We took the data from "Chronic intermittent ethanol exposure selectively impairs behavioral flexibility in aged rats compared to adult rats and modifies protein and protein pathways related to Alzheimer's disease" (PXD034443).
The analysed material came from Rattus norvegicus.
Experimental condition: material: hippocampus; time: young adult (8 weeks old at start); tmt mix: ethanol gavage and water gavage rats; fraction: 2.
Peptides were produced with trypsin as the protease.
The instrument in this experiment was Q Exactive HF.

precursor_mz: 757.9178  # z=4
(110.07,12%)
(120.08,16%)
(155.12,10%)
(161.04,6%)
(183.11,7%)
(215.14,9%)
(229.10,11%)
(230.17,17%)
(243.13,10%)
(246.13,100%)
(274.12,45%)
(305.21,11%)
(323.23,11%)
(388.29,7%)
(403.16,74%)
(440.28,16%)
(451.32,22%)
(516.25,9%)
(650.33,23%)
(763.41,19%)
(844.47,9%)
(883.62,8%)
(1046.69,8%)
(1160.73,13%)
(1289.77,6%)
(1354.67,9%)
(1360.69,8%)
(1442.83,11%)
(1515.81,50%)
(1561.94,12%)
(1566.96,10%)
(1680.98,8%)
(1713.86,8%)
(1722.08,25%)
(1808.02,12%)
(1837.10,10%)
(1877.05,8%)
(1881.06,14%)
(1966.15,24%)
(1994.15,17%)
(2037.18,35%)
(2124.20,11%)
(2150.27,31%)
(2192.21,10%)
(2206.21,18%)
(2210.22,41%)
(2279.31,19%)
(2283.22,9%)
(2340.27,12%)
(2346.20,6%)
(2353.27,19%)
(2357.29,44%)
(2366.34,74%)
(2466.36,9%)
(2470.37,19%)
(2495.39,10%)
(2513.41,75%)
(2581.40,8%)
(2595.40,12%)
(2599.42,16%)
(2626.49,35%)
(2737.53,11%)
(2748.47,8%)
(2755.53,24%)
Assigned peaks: {"451.32": "y1", "883.62": "y2", "1046.69": "y3", "1160.73": "y4", "1289.77": "y5", "1722.08": "y6", "1837.10": "y7", "1966.15": "y8", "2037.18": "y9", "2150.27": "y10", "2279.31": "y11", "2366.34": "y12", "2513.41": "y13", "2626.49": "y14", "2755.53": "y15", "274.12": "b2", "403.16": "b3", "516.25": "b4", "2495.39": "y13-H2O", "2737.53": "y15-H2O", "246.13": "a2", "215.14": "int. LE-CO", "243.13": "int. LE", "120.08": "imm F", "305.21": "whole tag"}
Match: C[Carbamidomethyl]LELFSELAEDK[TMTpro]ENYK[TMTpro]K[TMTpro], 99%
Mods: carbamidomethylation on C1, a TMTpro tag on K12, a TMTpro tag on K16 and a TMTpro tag on K17
Elemental formula: C117[13C]21H221N25[15N]6O41S
Calculated monoisotopic mass: 3027.6409 Da
Mass error: +0.4 ppm
Matched intensity: 56%
Bonds covered: 15 of 16
Measured neutral mass: 3027.642 Da
Residues the ladder does not order: C1-L2